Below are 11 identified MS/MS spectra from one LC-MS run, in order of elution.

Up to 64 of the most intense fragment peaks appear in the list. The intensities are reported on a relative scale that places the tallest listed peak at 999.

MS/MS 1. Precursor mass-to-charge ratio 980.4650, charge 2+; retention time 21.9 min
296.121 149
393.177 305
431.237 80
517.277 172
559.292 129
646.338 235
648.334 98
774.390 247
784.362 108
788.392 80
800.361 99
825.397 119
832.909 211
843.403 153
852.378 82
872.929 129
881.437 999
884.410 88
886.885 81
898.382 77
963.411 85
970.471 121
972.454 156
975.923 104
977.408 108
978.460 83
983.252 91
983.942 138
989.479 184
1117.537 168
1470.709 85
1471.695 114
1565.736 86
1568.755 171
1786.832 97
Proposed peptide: [-17.0265]-QSPPPPQQQQSQSQQQR (confident, 99%)
Intensity explained: 58%
Labelled peaks:
b4	393.177
y3	431.237
PPPPQ internal	517.277
y4	559.292
y6	774.390
b8-H2O	825.397
y14++	832.909
b8	843.403
y15-NH3++	872.929
y15++	881.437
y8-NH3	972.454
y8	989.479
y9	1117.537
y12	1470.709

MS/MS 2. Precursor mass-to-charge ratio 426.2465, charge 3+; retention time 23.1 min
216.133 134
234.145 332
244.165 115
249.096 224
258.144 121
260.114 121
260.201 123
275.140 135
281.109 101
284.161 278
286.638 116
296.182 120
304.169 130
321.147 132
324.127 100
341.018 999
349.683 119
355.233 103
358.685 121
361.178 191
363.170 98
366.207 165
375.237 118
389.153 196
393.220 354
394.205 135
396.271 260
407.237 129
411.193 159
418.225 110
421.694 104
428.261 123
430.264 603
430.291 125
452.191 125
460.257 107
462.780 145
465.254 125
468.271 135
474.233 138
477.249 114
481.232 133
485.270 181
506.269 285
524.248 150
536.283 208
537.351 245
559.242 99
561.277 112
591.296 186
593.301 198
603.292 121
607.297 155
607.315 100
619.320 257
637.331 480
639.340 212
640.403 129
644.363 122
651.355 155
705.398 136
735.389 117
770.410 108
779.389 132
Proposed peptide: IVEHGTPIPVSK (probable, 90%)
Intensity explained: 22%
Labelled peaks:
y2-H2O	216.133
y2	234.145
PVS internal	284.161
y4	430.264
y9++	468.271
b5	536.283
b6-H2O	619.320
b6	637.331
y6	640.403

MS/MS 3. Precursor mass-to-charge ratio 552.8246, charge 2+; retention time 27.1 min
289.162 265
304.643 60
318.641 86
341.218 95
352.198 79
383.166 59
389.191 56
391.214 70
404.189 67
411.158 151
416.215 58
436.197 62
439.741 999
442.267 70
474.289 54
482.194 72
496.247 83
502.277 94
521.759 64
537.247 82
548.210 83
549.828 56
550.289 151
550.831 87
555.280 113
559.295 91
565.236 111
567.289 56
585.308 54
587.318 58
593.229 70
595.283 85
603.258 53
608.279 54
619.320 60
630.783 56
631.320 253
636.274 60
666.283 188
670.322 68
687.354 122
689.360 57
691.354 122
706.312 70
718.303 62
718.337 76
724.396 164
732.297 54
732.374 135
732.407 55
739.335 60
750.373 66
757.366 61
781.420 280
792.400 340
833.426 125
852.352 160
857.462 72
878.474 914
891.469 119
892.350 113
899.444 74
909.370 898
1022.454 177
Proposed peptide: LLPGPHLETK (probable, 90%)
Intensity explained: 32%
Labelled peaks:
PGPH internal	389.191
y7++	391.214
y8++	439.741
PGPHL internal	502.277
PGPHLE internal	631.320
y6	724.396
y7	781.420
y8	878.474

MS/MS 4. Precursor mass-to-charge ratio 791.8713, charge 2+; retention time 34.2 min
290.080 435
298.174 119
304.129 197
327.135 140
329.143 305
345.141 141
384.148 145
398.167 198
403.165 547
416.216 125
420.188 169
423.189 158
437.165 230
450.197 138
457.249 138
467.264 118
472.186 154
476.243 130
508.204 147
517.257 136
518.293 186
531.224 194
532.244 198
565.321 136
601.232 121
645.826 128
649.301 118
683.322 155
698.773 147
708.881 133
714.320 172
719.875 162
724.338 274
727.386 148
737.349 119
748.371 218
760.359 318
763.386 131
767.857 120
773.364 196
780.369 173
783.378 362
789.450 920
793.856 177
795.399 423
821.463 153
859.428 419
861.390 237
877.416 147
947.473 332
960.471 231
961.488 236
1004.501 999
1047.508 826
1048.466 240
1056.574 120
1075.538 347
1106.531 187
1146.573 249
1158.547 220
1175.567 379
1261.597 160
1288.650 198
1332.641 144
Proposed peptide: YSADAAGGDASVELTR (probable, 90%)
Intensity explained: 20%
Labelled peaks:
b3-H2O	304.129
b4	437.165
b5	508.204
y4	518.293
y9	947.473
y10	1004.501
y11	1075.538
y12	1146.573
y13	1261.597
y14	1332.641

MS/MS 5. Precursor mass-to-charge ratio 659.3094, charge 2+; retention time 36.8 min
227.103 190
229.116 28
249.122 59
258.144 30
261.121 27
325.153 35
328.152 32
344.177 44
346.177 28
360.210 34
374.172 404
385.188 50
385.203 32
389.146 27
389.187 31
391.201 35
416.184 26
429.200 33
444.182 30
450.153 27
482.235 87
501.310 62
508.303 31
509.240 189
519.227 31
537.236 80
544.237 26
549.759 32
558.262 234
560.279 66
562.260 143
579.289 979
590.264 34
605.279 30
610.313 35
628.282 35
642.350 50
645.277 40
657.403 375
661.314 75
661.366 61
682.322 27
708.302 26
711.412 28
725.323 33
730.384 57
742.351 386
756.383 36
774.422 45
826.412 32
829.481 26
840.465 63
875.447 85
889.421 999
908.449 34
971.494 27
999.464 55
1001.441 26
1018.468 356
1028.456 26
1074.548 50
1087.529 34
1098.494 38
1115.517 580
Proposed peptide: TTPEFYPYGSR (confident, 99%)
Intensity explained: 66%
Labelled peaks:
PE internal	227.103
TPE internal	328.152
PEF internal	374.172
b4	429.200
y4	482.235
PEFY internal	537.236
y9++	558.262
y5-NH3	562.260
y5	579.289
y6-NH3	725.323
y6	742.351
y7	889.421
y8-NH3	1001.441
y8	1018.468
y9-NH3	1098.494
y9	1115.517

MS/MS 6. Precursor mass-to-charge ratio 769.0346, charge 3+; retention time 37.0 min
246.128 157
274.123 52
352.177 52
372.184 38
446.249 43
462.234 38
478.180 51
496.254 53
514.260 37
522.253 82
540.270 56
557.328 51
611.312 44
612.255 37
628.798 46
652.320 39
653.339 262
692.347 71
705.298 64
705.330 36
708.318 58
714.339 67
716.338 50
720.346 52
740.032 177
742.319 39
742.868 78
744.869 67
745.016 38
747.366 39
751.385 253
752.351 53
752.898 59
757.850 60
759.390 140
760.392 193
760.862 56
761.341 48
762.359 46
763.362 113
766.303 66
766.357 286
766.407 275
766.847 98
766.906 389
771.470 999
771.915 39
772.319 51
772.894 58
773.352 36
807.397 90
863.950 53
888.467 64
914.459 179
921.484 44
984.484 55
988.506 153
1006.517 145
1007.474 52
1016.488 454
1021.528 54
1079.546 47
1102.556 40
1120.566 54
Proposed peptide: C[+57.0215]IGM[+15.9949]TIETRPDYC[+57.0215]LGPHLR (probable, 90%)
Intensity explained: 21%
Labelled peaks:
a2	246.128
b2	274.123
b4	478.180
y11++	692.347
y12++	742.868
p-NH3+++	763.362
y13++	807.397
y14++	863.950
y15++	914.459
y17-CH4SO++	984.484
y17-H2O++	1007.474
y17++	1016.488

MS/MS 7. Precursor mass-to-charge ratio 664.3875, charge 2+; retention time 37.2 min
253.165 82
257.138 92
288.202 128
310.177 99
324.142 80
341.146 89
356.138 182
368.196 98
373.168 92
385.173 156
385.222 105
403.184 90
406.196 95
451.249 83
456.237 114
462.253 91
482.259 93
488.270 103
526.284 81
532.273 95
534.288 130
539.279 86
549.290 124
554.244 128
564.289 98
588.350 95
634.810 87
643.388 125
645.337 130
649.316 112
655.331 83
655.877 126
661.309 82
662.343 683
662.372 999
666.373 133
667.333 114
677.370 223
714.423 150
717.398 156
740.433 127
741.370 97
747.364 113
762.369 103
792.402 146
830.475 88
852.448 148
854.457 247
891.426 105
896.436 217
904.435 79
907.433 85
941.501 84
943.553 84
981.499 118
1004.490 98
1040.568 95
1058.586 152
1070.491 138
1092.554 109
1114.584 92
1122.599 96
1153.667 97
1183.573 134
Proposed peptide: LRDLIESNVLR (confident, 99%)
Intensity explained: 18%
Labelled peaks:
b2-NH3	253.165
y2	288.202
b3-NH3	368.196
b3	385.222
b8-H2O++	462.253
y5	588.350
p-NH3++	655.877
y6	717.398
b6	740.433
y7	830.475
b8	941.501
y8	943.553
b9	1040.568
y9	1058.586
b10	1153.667

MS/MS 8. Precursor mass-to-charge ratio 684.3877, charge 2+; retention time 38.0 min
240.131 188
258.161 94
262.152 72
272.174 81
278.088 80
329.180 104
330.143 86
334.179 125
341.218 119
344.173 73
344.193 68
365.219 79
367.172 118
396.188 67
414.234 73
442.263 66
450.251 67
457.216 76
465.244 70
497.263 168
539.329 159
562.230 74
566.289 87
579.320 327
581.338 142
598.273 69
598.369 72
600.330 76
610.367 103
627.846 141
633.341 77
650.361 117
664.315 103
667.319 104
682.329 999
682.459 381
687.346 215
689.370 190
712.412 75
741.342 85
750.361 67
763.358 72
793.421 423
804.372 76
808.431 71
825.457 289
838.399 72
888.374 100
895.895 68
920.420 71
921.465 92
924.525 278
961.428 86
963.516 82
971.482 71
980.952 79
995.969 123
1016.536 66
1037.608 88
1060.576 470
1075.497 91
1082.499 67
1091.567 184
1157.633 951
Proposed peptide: LPPPAVPVTASYR (probable, 90%)
Intensity explained: 25%
Labelled peaks:
PPAV internal	365.219
y11++	579.320
y12++	627.846
y7	793.421
y10	1060.576
y11	1157.633
Another precursor seems to contribute: ISQLVNTAPGIPR (2+, m/z 683.40): y2 272.174, b3 329.180, b4 442.263, y5 539.329, y6 610.367, y8 825.457, y9 924.525, y10 1037.608

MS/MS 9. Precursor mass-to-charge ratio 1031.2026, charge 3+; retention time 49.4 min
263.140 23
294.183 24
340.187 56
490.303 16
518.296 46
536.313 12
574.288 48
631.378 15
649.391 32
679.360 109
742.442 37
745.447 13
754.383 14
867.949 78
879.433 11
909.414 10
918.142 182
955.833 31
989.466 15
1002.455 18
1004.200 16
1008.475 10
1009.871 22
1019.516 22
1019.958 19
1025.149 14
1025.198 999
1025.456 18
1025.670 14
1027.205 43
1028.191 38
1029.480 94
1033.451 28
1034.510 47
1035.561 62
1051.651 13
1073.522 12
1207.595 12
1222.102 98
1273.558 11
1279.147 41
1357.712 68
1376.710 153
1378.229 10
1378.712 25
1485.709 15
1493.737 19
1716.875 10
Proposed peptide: EPIPVLPTVHYNM[+15.9949]GGIPTNYHGEVVTIK (probable, 90%)
Intensity explained: 72%
Labelled peaks:
b3	340.187
b5-H2O	518.296
b5	536.313
b6-H2O	631.378
b6	649.391
y12++	679.360
y7	745.447
b13++	754.383
b16++	867.949
y25+++	918.142
y26+++	955.833
p-CH4SO+++	1009.871
p-H2O+++	1025.198
y19++	1073.522
y22++	1222.102
y12	1357.712
y25++	1376.710
b16-H2O	1716.875

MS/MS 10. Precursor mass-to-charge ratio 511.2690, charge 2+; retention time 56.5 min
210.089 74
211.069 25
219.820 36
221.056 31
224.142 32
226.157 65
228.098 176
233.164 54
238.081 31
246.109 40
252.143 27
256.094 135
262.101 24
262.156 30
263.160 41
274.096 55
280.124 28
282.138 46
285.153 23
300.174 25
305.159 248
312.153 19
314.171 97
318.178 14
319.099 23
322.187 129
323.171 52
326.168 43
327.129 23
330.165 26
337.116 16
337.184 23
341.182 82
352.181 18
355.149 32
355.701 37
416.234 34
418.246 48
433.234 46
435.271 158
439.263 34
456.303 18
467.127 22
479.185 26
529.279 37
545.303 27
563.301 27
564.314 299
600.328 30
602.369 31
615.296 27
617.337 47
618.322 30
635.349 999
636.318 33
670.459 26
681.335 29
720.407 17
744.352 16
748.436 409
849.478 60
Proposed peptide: DGTLAELFR (confident, 99%)
Intensity explained: 62%
Labelled peaks:
a3	246.109
b3-H2O	256.094
y2-NH3	305.159
LAE internal	314.171
y5++	318.178
y2	322.187
y3-NH3	418.246
y3	435.271
y4	564.314
y5-H2O	617.337
y5-NH3	618.322
y5	635.349
y6	748.436
y7	849.478

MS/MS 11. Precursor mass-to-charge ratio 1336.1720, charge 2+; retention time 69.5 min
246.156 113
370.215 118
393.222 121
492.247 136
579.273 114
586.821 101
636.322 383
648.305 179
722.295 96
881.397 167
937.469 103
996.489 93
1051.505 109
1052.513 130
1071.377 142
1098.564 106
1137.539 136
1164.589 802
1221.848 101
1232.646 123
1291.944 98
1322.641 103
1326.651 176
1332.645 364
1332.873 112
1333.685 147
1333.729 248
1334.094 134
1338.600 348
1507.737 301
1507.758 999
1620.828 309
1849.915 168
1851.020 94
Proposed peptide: SSYGAISNTGIIPVSSSLDSVGWFAR (probable, 90%)
Intensity explained: 53%
Labelled peaks:
y2	246.156
y3	393.222
b6	579.273
y5	636.322
b7-H2O	648.305
b9	881.397
y8	937.469
b11	1051.505
b11 M+1	1052.513
b12	1164.589
y14	1507.758
y15	1620.828
b19	1849.915

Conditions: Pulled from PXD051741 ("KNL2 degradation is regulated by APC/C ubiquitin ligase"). Sample source (organism): Arabidopsis thaliana. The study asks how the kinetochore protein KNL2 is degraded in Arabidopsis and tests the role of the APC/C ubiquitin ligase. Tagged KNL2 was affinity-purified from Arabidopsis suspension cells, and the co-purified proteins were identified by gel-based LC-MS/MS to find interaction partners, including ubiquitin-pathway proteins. Sample conditions: extract: IgG bead affinity purification, in-gel tryptic digest. Proteins were proteolysed with trypsin. The instrument was maXis.